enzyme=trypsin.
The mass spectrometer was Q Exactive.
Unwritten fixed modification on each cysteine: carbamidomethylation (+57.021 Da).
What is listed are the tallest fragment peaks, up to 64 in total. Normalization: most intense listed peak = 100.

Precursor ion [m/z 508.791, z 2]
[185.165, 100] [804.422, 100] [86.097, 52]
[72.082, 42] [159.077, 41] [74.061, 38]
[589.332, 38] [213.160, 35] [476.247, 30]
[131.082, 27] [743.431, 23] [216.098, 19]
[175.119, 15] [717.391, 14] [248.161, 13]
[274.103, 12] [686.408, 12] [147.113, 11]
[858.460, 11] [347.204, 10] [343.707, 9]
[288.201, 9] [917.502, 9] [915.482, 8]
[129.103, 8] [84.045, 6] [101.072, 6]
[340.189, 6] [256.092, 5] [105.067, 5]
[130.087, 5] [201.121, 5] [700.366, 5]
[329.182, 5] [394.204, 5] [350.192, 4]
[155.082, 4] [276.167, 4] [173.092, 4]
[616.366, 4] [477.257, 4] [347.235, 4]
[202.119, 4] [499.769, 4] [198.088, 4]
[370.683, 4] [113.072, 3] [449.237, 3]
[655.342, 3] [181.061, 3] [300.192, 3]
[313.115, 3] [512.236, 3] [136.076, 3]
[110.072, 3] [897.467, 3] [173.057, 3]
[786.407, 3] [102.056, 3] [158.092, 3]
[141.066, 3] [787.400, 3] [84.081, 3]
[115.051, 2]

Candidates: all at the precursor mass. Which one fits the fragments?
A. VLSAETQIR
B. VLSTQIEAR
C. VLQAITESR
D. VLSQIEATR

Answer: D
Matched b and y fragment ions: 7 for A, 6 for B, 4 for C and 10 for D.

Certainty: near certain, 99%
Peaks accounted for: 175.12 y1 | 276.17 y2 | 347.20 y3 | 476.25 y4 | 589.33 y5 | 717.39 y6 | 804.42 y7 | 917.50 y8 | 213.16 b2 | 300.19 b3 | 158.09 y1-NH3 | 700.37 y6-NH3 | 350.19 y6-H2O²⁺ | 786.41 y7-H2O | 787.40 y7-NH3 | 394.20 y7-NH3²⁺ | 185.17 a2 | 155.08 int. AT-H2O | 173.09 int. AT | 198.09 int. SQ-H2O | 216.10 int. SQ | 329.18 int. LSQ | 72.08 imm(V) | 74.06 imm(T) | 84.05 imm(E-H2O) | 86.10 imm(L/I) | 101.07 imm(Q) | 102.06 imm(E)